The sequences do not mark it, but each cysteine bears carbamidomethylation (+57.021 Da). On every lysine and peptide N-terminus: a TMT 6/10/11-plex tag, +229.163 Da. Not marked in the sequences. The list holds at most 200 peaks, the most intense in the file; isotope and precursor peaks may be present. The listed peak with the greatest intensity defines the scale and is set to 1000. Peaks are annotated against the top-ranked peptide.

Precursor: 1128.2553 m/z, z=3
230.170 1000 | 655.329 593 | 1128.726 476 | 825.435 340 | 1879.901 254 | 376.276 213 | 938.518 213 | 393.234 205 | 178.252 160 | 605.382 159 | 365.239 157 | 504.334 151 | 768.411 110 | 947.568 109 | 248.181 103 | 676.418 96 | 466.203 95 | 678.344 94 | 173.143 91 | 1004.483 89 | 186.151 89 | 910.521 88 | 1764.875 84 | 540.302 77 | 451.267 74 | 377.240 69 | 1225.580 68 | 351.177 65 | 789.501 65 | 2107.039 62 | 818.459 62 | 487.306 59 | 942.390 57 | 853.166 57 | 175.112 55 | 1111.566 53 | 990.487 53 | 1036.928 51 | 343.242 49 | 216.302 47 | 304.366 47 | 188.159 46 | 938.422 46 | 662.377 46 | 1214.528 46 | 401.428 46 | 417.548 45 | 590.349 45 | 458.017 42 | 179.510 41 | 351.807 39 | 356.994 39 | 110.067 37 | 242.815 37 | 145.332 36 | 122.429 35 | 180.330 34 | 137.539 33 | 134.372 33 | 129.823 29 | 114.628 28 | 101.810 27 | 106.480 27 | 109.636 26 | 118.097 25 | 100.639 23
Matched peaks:
| m/z | ion |
|---|---|
| 230.170 | tag ion |
| 655.329 | b3 |
| 825.435 | b5 |
| 1879.901 | b14 |
| 376.276 | y1 |
| 938.518 | b6 |
| 393.234 | b1 |
| 605.382 | y3 |
| 365.239 | a1 |
| 504.334 | y2 |
| 768.411 | b4 |
| 947.568 | y7 |
| 676.418 | y4 |
| 1004.483 | b15^2 |
| 910.521 | a6 |
| 1764.875 | b13 |
| 540.302 | b2 |
| 789.501 | y5 |
| 2107.039 | b16 |
| 487.306 | y2-NH3 |
Best candidate: YFDLGLPNRDQTDDQVTIDSALATQK
Estimated confidence: confident, 99%
Modifications: only the fixed ones; Theoretical neutral mass: 3381.7458 Da; Bond coverage: 16 of 25; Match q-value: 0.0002; From protein: Isocitrate dehydrogenase [NADP], mitochondrial (IDH2, P48735); Taxon: Homo sapiens; Precursor neutral mass: 3381.744 Da

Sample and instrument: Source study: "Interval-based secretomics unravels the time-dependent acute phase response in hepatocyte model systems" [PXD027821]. The sample was sourced from Homo sapiens. Protease: trypsin. Instrument used: Q Exactive.